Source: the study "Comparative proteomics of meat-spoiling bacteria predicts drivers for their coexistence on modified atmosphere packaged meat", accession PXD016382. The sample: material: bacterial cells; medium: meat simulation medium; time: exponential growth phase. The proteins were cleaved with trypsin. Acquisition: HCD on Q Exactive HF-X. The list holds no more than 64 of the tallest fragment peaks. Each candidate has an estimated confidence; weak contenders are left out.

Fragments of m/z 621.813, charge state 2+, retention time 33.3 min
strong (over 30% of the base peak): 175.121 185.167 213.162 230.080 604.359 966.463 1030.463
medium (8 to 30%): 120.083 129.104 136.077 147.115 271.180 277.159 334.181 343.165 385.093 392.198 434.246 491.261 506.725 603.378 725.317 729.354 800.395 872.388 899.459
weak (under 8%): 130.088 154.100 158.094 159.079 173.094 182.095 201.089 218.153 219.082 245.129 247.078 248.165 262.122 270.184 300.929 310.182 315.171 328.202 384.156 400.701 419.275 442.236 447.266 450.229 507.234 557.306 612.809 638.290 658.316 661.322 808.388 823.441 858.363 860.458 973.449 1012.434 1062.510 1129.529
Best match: IVGTFSM[Oxidation]GSEAK
Posterior probability: 99%
PTMs: oxidation on M7
Molecular formula: C53H87N13O19S
Backbone bonds with an ion: 8 of 11
From protein: Ribonuclease R (rnr, A0A9Q3XT72)
Neutral mass: 1241.611 Da
Marked peaks: 120.083 [imm. F], 129.104 [y1-H2O], 130.088 [y1-NH3], 147.115 [y1], 185.167 [a2], 213.162 [b2], 218.153 [y2], 270.184 [b3], 506.725 [y10-H2O++], 612.809 [precursor-H2O++], 638.290 [y6], 661.322 [y7-CH4SO], 725.317 [y7], 808.388 [y8-CH4SO], 872.388 [y8], 966.463 [y10-CH4SO], 973.449 [y9], 1030.463 [y10], 1129.529 [y11]